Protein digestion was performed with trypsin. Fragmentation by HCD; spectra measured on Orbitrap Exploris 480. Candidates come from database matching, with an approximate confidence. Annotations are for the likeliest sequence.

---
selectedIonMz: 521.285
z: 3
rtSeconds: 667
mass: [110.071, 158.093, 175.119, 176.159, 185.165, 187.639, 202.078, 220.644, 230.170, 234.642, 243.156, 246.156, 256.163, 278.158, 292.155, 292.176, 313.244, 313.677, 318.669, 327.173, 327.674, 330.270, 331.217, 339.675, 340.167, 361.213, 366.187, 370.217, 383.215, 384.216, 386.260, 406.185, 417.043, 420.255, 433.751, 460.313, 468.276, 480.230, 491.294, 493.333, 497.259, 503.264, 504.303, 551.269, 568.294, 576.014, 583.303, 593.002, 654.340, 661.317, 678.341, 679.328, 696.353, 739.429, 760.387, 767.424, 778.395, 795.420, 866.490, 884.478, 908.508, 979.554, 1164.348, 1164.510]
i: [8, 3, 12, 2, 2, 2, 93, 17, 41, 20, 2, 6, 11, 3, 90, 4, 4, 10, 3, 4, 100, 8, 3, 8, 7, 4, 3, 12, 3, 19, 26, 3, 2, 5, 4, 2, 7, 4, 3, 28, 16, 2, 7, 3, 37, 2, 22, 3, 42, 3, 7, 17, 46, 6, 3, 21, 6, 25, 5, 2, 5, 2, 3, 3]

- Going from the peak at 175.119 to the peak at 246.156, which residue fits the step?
  A gap of 71.037 fits alanine (A), residue mass 71.037.

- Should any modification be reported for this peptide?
  Yes, specifically a TMT 6/10/11-plex tag on the N-terminus.

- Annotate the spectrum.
  110.071 = Imm-H | 158.093 = y1-NH3 | 175.119 = y1 | 230.170 = intact tag | 234.642 = b2++ | 246.156 = y2 | 292.155 = b3++ | 318.669 = b4-H2O++ | 327.674 = b4++ | 331.217 = b1 | 340.167 = y6-NH3++ | 366.187 = y3-NH3 | 383.215 = y3 | 384.216 = b5++ | 433.751 = b6++ | 468.276 = b2 | 480.230 = y4-NH3 | 497.259 = y4 | 551.269 = y5-NH3 | 568.294 = y5 | 583.303 = b3 | 654.340 = b4 | 679.328 = y6-NH3 | 696.353 = y6 | 739.429 = a5 | 767.424 = b5 | 778.395 = y7-NH3 | 795.420 = y7 | 866.490 = b6 | 908.508 = y8

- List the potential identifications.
  [+229.1629]-THDALVQANHAR
Reliability: 99%